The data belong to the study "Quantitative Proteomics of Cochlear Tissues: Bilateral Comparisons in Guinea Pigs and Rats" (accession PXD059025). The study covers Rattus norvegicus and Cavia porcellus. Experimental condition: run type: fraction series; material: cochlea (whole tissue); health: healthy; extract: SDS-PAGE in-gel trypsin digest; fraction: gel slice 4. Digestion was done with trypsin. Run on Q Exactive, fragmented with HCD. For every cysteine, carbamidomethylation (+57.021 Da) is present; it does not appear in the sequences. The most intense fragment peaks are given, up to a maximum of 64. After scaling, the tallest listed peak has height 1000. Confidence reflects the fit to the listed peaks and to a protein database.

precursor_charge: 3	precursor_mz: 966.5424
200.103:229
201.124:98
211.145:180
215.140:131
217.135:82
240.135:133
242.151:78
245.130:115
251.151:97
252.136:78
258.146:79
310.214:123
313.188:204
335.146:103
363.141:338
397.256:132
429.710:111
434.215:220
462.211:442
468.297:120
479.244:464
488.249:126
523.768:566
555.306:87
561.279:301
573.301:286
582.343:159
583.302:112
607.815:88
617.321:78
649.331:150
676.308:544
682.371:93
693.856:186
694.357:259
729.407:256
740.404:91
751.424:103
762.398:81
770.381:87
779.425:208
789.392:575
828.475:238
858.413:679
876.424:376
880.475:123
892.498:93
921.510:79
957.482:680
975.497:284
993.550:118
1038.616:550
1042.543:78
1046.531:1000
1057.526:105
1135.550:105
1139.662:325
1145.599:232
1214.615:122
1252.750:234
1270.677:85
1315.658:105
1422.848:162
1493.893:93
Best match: [Gln->pyro-Glu]-QNHVVDISVAVSTAAGLITPIVFNAHIK - almost certain
Modified residues: cyclisation to pyroglutamate on the N-terminus; Elemental formula: C132H213N35O38; Error: +8.4 ppm; Cleavages seen: 19 of 27; Organism: Cavia porcellus
Fragment assignments: internal-AAG at 200.103; internal-IS at 201.124; internal-PI at 211.145; internal-IT at 215.140; internal-SVA-H2O at 240.135; internal-AGL at 242.151; internal-HI at 251.151; internal-SVA at 258.146; internal-PIV at 310.214; internal-AAGL at 313.188; a3 at 335.146; b3 at 363.141; y3 at 397.256; b8-H2O 2+ at 429.710; a4 at 434.215; b4 at 462.211; y4 at 468.297; b9-H2O 2+ at 479.244; b9 2+ at 488.249; b10 2+ at 523.768; b5 at 561.279; b11 2+ at 573.301; y5 at 582.343; b12-H2O 2+ at 607.815; b6 at 676.308; b14-H2O 2+ at 693.856; b14-NH3 2+ at 694.357; y6 at 729.407; b7 at 789.392; y7 at 828.475; b8-H2O at 858.413; b8 at 876.424; b9-H2O at 957.482; b9 at 975.497; y9 at 1038.616; b10 at 1046.531; y10 at 1139.662; b11 at 1145.599; b12-H2O at 1214.615; y11 at 1252.750; b13-H2O at 1315.658; y13 at 1422.848; y14 at 1493.893